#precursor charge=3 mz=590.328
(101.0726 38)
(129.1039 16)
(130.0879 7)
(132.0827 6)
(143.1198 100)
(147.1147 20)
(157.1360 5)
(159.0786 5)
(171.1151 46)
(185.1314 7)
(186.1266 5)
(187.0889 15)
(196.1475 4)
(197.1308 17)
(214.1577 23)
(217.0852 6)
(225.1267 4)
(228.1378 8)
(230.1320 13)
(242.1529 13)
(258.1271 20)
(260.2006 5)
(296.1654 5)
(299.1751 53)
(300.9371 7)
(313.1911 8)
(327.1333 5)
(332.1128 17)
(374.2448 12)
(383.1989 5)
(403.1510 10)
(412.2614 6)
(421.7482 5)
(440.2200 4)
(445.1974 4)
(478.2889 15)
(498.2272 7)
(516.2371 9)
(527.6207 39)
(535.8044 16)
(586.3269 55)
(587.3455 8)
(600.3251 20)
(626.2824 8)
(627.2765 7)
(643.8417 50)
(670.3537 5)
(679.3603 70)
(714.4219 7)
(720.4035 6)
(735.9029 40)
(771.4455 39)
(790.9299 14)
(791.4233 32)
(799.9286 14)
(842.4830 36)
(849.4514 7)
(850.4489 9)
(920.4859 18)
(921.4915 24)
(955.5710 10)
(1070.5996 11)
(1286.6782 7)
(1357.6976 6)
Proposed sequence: AVQLASEDLAGKPDNIK, near certain
Modifications: none; Chemical formula: C76H129N21O27; Theoretical neutral mass: 1767.9367 Da; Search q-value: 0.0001; Observed mass: 1767.962 Da; Residues the ladder does not order: A1-V2, P13-D14
Peaks accounted for: imm. Q (101.0726) | y1-18 (129.1039) | y1-17 (130.0879) | a2 (143.1198) | y1 (147.1147) | LA-28 internal (157.1360) | AS internal (159.0786) | b2 (171.1151) | LA internal (185.1314) | GK internal (186.1266) | QL-28 internal (214.1577) | SE internal (217.0852) | VQ internal (228.1378) | QL internal (242.1529) | y2 (260.2006) | b3 (299.1751) | QLA internal (313.1911) | PDN internal (327.1333) | SED internal (332.1128) | y3 (374.2448) | ASED internal (403.1510) | b4 (412.2614) | y8^2+ (421.7482) | PDNI internal (440.2200) | SEDL internal (445.1974) | y9^2+ (478.2889) | y10^2+ (535.8044) | y5 (586.3269) | y11^2+ (600.3251) | y12^2+ (643.8417) | y13-18^2+ (670.3537) | y13^2+ (679.3603) | y6 (714.4219) | y14^2+ (735.9029) | y7 (771.4455) | y15-18^2+ (790.9299) | y15-17^2+ (791.4233) | y15^2+ (799.9286) | y8 (842.4830) | y9 (955.5710) | y10 (1070.5996) | y12 (1286.6782)

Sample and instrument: Conditions of this sample: material: bacterial cells; medium: meat simulation medium; time: exponential growth phase. Digestion was done with trypsin. Instrument used: Q Exactive HF-X. Fragmentation used: HCD.